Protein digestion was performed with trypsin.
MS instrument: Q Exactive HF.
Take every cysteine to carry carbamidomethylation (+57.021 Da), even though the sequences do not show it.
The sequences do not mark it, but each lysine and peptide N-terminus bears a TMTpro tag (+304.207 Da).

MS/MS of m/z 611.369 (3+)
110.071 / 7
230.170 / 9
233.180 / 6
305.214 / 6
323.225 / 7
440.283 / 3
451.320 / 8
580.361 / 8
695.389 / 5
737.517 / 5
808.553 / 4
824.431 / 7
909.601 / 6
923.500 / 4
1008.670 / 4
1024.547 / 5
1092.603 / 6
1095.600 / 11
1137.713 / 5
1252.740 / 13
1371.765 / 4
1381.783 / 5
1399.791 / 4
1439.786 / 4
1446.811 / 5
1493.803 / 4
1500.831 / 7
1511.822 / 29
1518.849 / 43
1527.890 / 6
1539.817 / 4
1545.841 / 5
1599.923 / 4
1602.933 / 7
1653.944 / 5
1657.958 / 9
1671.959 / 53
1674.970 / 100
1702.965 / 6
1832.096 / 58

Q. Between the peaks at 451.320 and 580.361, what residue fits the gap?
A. gap=129.041; residue=glutamate (E); residue mass=129.043

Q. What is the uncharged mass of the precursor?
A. Neutral mass = 3 × (m/z − 1.00728) = 1831.085 Da.

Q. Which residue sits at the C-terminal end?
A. Lysine [K].

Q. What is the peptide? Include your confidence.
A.
* KATVEDEK - near certain

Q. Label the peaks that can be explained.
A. y1 +K 451.320; y2 +E 580.361; y3 +D 695.389; y4 +E 824.431; y5 +V 923.500; y6 +T 1024.547; b1 +K 737.517; b2 +A 808.553; b3 +T 909.601; b4 +V 1008.670; b5 +E 1137.713; b6 +D 1252.740; b7 +E 1381.783; p 1832.096; whole tag 305.214

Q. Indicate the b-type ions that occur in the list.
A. b1, b2, b3, b4, b5, b6 and b7.